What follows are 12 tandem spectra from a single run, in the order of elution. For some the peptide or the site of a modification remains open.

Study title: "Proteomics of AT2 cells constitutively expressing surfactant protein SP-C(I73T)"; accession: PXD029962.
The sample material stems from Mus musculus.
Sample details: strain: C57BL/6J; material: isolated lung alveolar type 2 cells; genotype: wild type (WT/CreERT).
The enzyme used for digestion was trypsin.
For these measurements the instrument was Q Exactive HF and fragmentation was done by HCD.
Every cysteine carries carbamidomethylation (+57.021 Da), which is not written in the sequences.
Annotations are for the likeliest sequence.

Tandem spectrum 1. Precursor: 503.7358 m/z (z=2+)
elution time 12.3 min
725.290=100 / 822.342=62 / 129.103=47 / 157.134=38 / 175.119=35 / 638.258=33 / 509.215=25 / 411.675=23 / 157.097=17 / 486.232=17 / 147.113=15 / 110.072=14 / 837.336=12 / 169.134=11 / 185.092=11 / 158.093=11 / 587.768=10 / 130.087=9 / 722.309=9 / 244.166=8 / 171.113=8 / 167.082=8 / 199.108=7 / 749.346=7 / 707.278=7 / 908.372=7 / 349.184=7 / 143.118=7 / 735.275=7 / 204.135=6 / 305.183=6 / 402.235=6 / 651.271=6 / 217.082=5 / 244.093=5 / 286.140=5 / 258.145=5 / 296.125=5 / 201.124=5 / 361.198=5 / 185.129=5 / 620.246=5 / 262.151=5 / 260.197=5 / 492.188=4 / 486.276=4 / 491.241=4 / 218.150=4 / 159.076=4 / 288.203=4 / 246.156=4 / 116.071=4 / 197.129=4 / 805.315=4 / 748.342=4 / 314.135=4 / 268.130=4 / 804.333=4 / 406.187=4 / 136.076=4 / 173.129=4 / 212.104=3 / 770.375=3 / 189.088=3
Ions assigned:
175.12 y_1
262.15 y_2
349.18 y_3
509.22 y_4
638.26 y_5
725.29 y_6
822.34 y_7
411.68 y_7++
185.13 b_2
158.09 y_1-NH3
492.19 y_4-NH3
620.25 y_5-H2O
707.28 y_6-H2O
804.33 y_7-H2O
805.32 y_7-NH3
157.13 a_2
157.10 PS-CO internal
167.08 PS-H2O internal
185.09 PS internal
189.09 SE-CO internal
217.08 SE internal
296.13 PSE-H2O internal
314.14 PSE internal
Sequence: ALPSECSSR
Certainty: almost certain
Runners-up: none in contention
Error: +2.1 ppm; Cleavages seen: 7 of 8; Protein match: Peptidoglycan recognition protein 1 (Pglyrp1, O88593)

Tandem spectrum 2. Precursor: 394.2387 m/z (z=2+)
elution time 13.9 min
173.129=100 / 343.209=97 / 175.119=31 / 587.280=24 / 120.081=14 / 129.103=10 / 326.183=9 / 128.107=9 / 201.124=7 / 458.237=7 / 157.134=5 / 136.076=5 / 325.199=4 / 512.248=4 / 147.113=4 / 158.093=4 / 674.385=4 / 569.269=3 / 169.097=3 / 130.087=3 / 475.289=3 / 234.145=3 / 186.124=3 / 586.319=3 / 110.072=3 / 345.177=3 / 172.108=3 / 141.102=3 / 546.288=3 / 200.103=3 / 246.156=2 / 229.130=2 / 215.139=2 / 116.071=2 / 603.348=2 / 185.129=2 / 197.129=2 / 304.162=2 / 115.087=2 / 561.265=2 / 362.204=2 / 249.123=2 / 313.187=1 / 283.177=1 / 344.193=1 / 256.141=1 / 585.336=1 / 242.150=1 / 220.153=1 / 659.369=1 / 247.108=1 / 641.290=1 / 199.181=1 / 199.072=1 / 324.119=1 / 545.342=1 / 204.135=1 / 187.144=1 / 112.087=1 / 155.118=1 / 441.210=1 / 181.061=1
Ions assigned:
147.11 y_1
234.15 y_2
362.20 y_3
475.29 y_4
603.35 y_5
674.39 y_6
185.13 b_2
313.19 b_3
129.10 y_1-H2O
130.09 y_1-NH3
344.19 y_3-H2O
345.18 y_3-NH3
585.34 y_5-H2O
586.32 y_5-NH3
157.13 a_2
Sequence: LAQLQSK
Certainty: highly likely
Runners-up: none in contention
Error: +3.7 ppm; Cleavages seen: 6 of 6

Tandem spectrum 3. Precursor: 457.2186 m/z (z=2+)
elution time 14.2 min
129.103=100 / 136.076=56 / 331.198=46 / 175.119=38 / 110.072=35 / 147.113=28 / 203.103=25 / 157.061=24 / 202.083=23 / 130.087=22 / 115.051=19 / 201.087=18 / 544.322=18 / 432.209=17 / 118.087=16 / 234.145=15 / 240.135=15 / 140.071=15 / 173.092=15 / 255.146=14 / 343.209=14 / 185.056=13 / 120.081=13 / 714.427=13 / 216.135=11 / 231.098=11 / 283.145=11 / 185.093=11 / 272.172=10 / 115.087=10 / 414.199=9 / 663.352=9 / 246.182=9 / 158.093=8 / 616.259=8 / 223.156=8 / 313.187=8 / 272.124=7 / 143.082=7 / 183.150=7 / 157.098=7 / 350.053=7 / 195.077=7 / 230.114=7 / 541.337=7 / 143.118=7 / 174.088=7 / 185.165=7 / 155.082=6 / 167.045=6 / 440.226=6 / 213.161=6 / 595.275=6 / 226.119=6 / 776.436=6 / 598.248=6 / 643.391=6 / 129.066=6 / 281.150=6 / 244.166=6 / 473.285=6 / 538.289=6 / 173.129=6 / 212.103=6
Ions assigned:
118.09 y_1
281.15 y_2
538.29 y_4
202.08 b_2
185.06 b_2-NH3
616.26 b_6-NH3
174.09 a_2
136.08 imm Y
Sequence: SNSSKEYV
Certainty: highly likely
Runners-up: none in contention
Error: +4.1 ppm; Cleavages seen: 4 of 7; Protein match: Claudin-7 (Cldn7, Q9Z261)

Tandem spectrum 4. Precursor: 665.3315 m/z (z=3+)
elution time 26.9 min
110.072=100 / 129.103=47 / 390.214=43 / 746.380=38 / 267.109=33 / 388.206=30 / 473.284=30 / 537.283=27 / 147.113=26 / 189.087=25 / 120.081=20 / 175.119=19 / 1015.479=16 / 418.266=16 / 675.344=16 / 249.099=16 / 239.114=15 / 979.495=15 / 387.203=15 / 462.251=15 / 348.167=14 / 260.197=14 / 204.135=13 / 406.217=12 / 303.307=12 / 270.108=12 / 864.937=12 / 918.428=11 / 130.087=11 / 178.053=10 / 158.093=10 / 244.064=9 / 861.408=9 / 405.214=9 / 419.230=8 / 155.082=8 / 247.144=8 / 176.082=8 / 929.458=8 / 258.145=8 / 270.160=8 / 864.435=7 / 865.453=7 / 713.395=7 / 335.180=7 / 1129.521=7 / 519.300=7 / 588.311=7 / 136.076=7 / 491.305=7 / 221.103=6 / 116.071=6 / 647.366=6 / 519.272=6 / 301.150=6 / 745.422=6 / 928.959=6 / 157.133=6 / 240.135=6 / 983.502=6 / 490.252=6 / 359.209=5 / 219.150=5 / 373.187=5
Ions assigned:
175.12 y_1
473.28 y_4
588.31 y_5
675.34 y_6
746.38 y_7
861.41 y_8
918.43 y_9
1015.48 y_10
1129.52 y_11
864.44 y_16++
928.96 y_17++
267.11 b_2
240.14 b_4++
865.45 b_7
979.50 b_8
490.25 b_8++
158.09 y_1-NH3
249.10 b_2-H2O
348.17 b_3-H2O
239.11 a_2
155.08 PG internal
270.11 PGD internal
110.07 imm H
864.94 y_16++ isotope
929.46 y_17++ isotope
Sequence: HEVLRTENPGDASDLQGR
Certainty: almost certain
Runners-up: none in contention
Error: +5.7 ppm; Cleavages seen: 12 of 17; Protein match: Periplakin (Ppl, Q9R269)

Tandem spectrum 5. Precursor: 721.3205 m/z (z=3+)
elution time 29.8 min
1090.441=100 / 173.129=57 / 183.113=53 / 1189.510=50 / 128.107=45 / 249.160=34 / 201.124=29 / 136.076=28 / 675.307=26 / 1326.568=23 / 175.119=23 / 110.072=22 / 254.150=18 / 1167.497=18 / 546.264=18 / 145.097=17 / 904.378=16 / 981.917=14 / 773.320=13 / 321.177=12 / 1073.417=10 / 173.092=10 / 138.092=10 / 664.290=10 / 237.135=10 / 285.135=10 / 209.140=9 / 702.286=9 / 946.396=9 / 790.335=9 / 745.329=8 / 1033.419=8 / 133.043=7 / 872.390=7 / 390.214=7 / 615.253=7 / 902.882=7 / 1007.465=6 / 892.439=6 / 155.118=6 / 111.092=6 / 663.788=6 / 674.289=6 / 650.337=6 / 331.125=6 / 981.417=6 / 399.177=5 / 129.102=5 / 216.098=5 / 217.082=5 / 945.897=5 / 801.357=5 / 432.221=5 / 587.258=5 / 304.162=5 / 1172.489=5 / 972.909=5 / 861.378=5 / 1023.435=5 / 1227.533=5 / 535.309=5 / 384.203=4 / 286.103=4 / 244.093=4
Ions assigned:
175.12 y_1
304.16 y_2
432.22 y_3
546.26 y_4
675.31 y_5
790.34 y_6
904.38 y_7
1033.42 y_8
1090.44 y_9
1189.51 y_10
1326.57 y_11
663.79 y_11++
945.90 y_16++
981.42 y_17++
201.12 b_2
1073.42 y_9-NH3
1172.49 y_10-NH3
972.91 y_17-NH3++
1023.44 y_18-NH3++
183.11 b_2-H2O
254.15 b_3-H2O
173.13 a_2
145.10 TA-CO internal
173.09 TA internal
209.14 HV-CO internal
216.10 EN-CO internal
217.08 SE internal
237.14 HV internal
244.09 EN internal
285.14 FH internal
331.13 SEN internal
384.20 FHV internal
399.18 NFH internal
110.07 imm H
664.29 y_11++ isotope
946.40 y_16++ isotope
Sequence: VTASSENFHVGENDENQER
Certainty: almost certain
Runners-up: none in contention
Error: +4.1 ppm; Cleavages seen: 13 of 18; Protein match: Sodium- and chloride-dependent neutral and basic amino acid transporter B(0+) (Slc6a14, Q9JMA9)

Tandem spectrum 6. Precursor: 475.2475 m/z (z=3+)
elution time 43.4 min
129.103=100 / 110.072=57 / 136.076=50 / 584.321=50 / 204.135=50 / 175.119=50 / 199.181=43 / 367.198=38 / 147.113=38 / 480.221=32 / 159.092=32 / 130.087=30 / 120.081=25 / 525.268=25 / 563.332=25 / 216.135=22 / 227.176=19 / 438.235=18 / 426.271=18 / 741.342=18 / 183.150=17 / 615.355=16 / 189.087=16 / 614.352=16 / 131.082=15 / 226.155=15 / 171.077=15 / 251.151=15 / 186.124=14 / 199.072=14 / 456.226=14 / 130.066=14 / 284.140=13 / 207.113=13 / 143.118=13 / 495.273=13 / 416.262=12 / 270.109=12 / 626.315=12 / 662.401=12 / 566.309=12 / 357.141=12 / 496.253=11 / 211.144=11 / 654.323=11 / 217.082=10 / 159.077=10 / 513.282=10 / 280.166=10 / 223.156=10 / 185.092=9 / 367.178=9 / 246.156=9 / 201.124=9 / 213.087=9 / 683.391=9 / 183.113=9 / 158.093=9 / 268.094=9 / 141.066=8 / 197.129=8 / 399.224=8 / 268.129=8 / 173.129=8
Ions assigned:
147.11 y_1
204.14 y_2
367.20 y_3
438.24 y_4
525.27 y_5
626.32 y_6
741.34 y_7
456.23 y_9++
226.16 b_2
513.28 b_4
584.32 b_5
683.39 b_6
129.10 y_1-H2O
130.09 y_1-NH3
186.12 y_2-H2O
495.27 b_4-H2O
496.25 b_4-NH3
566.31 b_5-H2O
136.08 imm Y
159.09 imm W
Sequence: KPWTAVDTSAYGK
Certainty: almost certain
Runners-up: none in contention
Error: +4.4 ppm; Cleavages seen: 10 of 12; Protein match: Cation-independent mannose-6-phosphate receptor (Igf2r, Q07113)

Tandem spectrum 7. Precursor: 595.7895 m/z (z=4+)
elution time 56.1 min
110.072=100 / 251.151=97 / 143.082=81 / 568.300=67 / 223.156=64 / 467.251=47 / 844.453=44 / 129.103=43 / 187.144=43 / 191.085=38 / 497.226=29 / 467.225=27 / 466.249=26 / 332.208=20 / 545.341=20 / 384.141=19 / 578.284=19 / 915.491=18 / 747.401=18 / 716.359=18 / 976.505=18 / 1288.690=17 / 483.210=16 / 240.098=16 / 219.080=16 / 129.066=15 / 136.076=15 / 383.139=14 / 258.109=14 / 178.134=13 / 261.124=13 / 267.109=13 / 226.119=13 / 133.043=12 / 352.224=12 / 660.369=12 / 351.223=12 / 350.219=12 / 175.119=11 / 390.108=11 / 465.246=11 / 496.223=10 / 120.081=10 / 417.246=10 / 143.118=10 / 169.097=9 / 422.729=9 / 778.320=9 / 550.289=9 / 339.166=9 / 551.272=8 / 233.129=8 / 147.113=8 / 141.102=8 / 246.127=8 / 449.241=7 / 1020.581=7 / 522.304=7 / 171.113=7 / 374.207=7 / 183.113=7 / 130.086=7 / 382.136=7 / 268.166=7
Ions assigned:
147.11 y_1
545.34 y_4
660.37 y_5
747.40 y_6
374.21 y_6++
844.45 y_7
422.73 y_7++
915.49 y_8
1288.69 y_11
219.08 b_2
129.10 y_1-H2O
130.09 y_1-NH3
449.24 y_8-H2O++
191.09 a_2
133.04 imm C(cam)
136.08 imm Y
Sequence: SMEQVCGGDKPYIAPSDLERK
Certainty: highly likely
Runners-up: none in contention
Error: +3.8 ppm; Cleavages seen: 8 of 20; Protein match: Atlastin-2 (Atl2, Q6PA06)

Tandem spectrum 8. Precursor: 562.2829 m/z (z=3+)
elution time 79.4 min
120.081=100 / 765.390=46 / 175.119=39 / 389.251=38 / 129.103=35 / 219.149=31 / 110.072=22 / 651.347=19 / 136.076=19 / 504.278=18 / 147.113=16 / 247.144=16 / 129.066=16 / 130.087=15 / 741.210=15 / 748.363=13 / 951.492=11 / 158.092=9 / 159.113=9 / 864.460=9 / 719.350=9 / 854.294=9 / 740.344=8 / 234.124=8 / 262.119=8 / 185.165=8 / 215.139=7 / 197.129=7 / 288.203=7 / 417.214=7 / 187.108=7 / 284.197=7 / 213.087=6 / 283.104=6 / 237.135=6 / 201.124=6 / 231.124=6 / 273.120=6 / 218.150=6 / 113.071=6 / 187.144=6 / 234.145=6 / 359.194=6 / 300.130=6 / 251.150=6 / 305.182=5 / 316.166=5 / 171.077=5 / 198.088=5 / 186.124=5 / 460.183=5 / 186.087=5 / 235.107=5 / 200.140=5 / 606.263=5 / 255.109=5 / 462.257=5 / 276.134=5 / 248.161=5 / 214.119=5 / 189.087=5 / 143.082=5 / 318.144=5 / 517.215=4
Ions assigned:
175.12 y_1
288.20 y_2
389.25 y_3
504.28 y_4
651.35 y_5
765.39 y_6
864.46 y_7
951.49 y_8
247.14 b_2
158.09 y_1-NH3
186.12 y_3-H2O++
748.36 y_6-NH3
316.17 b_3-H2O
417.21 b_4-H2O
219.15 a_2
159.11 SV-CO internal
171.08 ST-H2O internal
186.09 GQ internal
187.11 SV internal
187.14 TI-CO internal
189.09 ST internal
197.13 TI-H2O internal
214.12 VN internal
215.14 TI internal
234.12 NF-CO internal
235.11 FS internal
255.11 TNG-H2O internal
262.12 NF internal
273.12 TNG internal
300.13 NGQ internal
120.08 imm F
Sequence: VFSTNGQSVNFDTIR
Certainty: almost certain
Runners-up: none in contention
Error: +3.1 ppm; Cleavages seen: 9 of 14; Protein match: Pulmonary surfactant-associated protein A (Sftpa1, P35242)

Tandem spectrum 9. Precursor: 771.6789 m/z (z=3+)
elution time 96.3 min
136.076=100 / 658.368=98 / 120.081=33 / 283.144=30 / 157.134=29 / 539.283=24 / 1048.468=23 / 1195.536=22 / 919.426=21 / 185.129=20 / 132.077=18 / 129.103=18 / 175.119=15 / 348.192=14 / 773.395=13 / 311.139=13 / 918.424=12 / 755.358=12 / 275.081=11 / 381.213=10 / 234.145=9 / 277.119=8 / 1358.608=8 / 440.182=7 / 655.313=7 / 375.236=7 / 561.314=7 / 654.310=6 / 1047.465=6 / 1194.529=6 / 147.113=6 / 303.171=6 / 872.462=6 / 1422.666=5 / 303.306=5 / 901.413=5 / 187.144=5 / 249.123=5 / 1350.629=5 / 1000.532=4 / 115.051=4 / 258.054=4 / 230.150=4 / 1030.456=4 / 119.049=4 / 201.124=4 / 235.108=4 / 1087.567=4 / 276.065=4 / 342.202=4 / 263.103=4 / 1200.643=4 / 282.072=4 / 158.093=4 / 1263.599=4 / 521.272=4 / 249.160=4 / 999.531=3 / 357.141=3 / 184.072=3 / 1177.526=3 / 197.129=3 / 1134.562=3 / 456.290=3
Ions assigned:
175.12 y_1
375.24 y_3
561.31 y_4
658.37 y_5
773.40 y_6
872.46 y_7
1134.56 y_9
1263.60 y_10
1350.63 y_11
275.08 b_2
158.09 y_1-NH3
258.05 b_2-NH3
120.08 imm F
Sequence: NCDSDATKASEDFVDPWTVR
Certainty: almost certain
Runners-up: none in contention
Error: +5.8 ppm; Cleavages seen: 10 of 19; Protein match: Tryptophan--tRNA ligase, cytoplasmic (Wars1, P32921)
Apparently also in the isolation window: ALYFEYTDGTFSK (2+, m/z 771.37): y_1 147.11, b_2 185.13, y_2 234.15, b_3 348.19, y_3 381.21, y_5 539.28, y_6 654.31, y_7 755.36, y_8 918.42, y_9 1047.47, y_10 1194.53

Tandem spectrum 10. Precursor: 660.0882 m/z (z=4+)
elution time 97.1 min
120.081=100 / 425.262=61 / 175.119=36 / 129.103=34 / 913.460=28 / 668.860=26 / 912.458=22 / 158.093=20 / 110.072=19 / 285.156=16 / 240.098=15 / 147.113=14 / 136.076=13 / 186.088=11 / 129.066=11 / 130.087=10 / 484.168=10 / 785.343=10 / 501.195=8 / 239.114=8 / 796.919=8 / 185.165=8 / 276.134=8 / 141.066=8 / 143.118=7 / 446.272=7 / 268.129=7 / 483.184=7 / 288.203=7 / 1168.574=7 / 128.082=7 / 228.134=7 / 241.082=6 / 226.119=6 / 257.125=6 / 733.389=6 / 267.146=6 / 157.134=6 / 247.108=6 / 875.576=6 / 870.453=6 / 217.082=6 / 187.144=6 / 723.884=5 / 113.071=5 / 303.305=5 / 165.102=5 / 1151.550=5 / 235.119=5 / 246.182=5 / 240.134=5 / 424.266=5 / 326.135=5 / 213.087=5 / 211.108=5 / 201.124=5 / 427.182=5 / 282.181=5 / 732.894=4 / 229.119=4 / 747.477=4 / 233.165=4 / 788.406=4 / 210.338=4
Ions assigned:
175.12 y_1
288.20 y_2
425.26 y_3
913.46 y_7
668.86 y_11++
732.89 y_12++
796.92 y_13++
870.45 y_14++
186.09 b_2
285.16 b_3
785.34 b_7
723.88 y_12-H2O++
788.41 y_13-NH3++
1168.57 y_19-NH3++
267.15 b_3-H2O
268.13 b_3-NH3
158.09 a_2
201.12 DL-CO internal
226.12 QP internal
228.13 VQ internal
229.12 DL internal
257.13 QQ internal
276.13 FQ internal
424.27 PGLR internal
501.20 QQED internal
110.07 imm H
120.08 imm F
733.39 y_12++ isotope
Sequence: NAVQQEDLFQQPGLRPEFDHIR
Certainty: almost certain
Runners-up: none in contention
Error: +5.4 ppm; Cleavages seen: 11 of 21; Protein match: Type II inositol 1,4,5-trisphosphate 5-phosphatase (Inpp5b, Q8K337)

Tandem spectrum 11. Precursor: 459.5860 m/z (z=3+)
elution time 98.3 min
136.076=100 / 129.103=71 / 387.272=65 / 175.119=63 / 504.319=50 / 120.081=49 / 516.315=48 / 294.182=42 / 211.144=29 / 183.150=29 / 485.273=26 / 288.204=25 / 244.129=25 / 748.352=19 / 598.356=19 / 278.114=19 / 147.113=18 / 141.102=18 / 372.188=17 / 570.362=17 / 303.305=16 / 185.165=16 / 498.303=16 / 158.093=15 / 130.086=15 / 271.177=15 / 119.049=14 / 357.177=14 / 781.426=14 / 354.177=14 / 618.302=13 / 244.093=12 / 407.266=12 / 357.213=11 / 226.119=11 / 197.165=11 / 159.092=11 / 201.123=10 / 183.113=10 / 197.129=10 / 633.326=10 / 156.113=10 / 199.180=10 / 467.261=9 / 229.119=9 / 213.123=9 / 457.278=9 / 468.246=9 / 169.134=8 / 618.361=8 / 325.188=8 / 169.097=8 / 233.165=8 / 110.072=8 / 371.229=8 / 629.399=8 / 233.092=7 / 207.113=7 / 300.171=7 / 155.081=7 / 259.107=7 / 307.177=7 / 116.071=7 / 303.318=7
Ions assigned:
175.12 y_1
288.20 y_2
387.27 y_3
516.32 y_4
629.40 y_5
371.23 b_3
633.33 b_5
748.35 b_6
158.09 y_1-NH3
271.18 y_2-NH3
498.30 y_4-H2O
120.08 imm F
Sequence: KIEFDDLEVIR
Certainty: almost certain
Runners-up: none in contention
Error: +1.0 ppm; Cleavages seen: 7 of 10; Protein match: Cytoplasmic dynein 2 heavy chain 1 (Dync2h1, Q45VK7)
Apparently also in the isolation window: KDQLLYNPLFK (3+, m/z 460.26): y_1 147.11, b_2 244.13, y_2 294.18, b_3 372.19, y_3 407.27, b_4 485.27, y_4 504.32, b_5 598.36, y_5 618.36, y_6 781.43

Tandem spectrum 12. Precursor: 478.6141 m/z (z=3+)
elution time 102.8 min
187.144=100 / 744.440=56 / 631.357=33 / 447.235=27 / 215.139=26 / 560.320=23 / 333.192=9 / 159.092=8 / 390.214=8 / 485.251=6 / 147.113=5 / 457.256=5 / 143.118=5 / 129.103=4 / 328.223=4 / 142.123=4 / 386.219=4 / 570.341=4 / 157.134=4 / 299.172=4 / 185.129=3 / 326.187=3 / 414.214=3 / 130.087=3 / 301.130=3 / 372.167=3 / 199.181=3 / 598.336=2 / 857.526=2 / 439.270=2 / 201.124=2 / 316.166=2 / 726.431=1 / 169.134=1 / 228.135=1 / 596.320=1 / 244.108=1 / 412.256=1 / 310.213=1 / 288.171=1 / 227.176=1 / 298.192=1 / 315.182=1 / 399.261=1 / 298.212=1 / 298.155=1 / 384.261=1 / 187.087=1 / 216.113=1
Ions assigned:
147.11 y_1
439.27 y_8++
129.10 y_1-H2O
130.09 y_1-NH3
Sequence: SQDLLTSLTKLSK
Certainty: about even
Runners-up: none in contention